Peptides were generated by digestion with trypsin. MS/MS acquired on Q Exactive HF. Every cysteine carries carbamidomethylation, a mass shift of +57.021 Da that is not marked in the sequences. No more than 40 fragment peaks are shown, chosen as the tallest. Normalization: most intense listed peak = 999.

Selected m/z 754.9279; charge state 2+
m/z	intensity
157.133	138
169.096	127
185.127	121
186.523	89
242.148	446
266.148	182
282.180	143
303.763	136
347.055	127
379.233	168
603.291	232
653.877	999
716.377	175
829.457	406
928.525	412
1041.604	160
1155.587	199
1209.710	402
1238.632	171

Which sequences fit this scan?
- TTPPAIVLLPEAMR 99%

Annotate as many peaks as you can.
m/z 157.133: int(AI-CO)
m/z 169.096: int(PA)
m/z 185.127: int(AI)
m/z 266.148: int(PPA)
m/z 282.180: int(PAI)
m/z 379.233: int(PPAI)
m/z 603.291: y(5)
m/z 653.877: y(12) 2+
m/z 716.377: y(6)
m/z 829.457: y(7)
m/z 928.525: y(8)
m/z 1041.604: y(9)
m/z 1209.710: y(11)

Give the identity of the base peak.
The peak at m/z 653.877 is assigned to y(12) 2+, which represents the last 12 residues (PPAIVLLPEAMR), charge 2+.